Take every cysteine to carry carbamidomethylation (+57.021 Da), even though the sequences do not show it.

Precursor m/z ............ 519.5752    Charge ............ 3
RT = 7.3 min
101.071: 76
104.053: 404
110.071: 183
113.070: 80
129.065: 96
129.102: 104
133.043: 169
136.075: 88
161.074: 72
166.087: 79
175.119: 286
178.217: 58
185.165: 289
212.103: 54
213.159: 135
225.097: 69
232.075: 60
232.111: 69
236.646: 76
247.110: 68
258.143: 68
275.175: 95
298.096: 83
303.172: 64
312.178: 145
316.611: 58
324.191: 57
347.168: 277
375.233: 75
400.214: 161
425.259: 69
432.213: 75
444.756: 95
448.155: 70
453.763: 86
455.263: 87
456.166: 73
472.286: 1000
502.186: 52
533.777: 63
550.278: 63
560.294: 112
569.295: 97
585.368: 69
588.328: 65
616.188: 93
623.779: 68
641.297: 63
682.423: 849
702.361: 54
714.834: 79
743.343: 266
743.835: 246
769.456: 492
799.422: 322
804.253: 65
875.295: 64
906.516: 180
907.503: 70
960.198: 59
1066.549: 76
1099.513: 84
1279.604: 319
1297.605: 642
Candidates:
1. AGMCACHSPLPSIR, almost certain, 99%
Chemical formula: C63H105N21O19S3 | Calculated mass: 1555.7058 Da | Precursor error: -1.3 ppm | Matched intensity: 64% | Bonds covered: 12 of 13 | Measured neutral mass: 1555.704 Da | Residues the ladder does not order: S12-I13
Fragment matches:
101.071: 76 "a2"
104.053: 404 "immonium M"
110.071: 183 "immonium H"
113.070: 80 "?"
129.065: 96 "b2"
129.102: 104 "?"
133.043: 169 "immonium C(cam)"
136.075: 88 "?"
161.074: 72 "?"
166.087: 79 "?"
175.119: 286 "y1"
178.217: 58 "?"
185.165: 289 "?"
212.103: 54 "?"
213.159: 135 "?"
225.097: 69 "internal-HS"
232.075: 60 "internal-CA"
232.111: 69 "a3"
236.646: 76 "y4++"
247.110: 68 "?"
258.143: 68 "?"
275.175: 95 "?"
298.096: 83 "internal-CH"
303.172: 64 "?"
312.178: 145 "?"
316.611: 58 "?"
324.191: 57 "?"
347.168: 277 "?"
375.233: 75 "y3"
400.214: 161 "?"
425.259: 69 "?"
432.213: 75 "?"
444.756: 95 "y8-H2O++"
448.155: 70 "?"
453.763: 86 "y8++"
455.263: 87 "y4-NH3"
456.166: 73 "internal-ACHS"
472.286: 1000 "y4"
502.186: 52 "?"
533.777: 63 "y9++"
550.278: 63 "?"
560.294: 112 "y10-H2O++"
569.295: 97 "y10++"
585.368: 69 "y5"
588.328: 65 "?"
616.188: 93 "?"
623.779: 68 "?"
641.297: 63 "?"
682.423: 849 "y6"
702.361: 54 "?"
714.834: 79 "y12++"
743.343: 266 "y13++"
743.835: 246 "?"
769.456: 492 "y7"
799.422: 322 "?"
804.253: 65 "?"
875.295: 64 "b8"
906.516: 180 "y8"
907.503: 70 "?"
960.198: 59 "?"
1066.549: 76 "y9"
1099.513: 84 "?"
1279.604: 319 "y11-H2O"
1297.605: 642 "y11"

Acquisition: Sample details: material: cells. The peptides result from digestion with trypsin. Instrument | Orbitrap Fusion Lumos.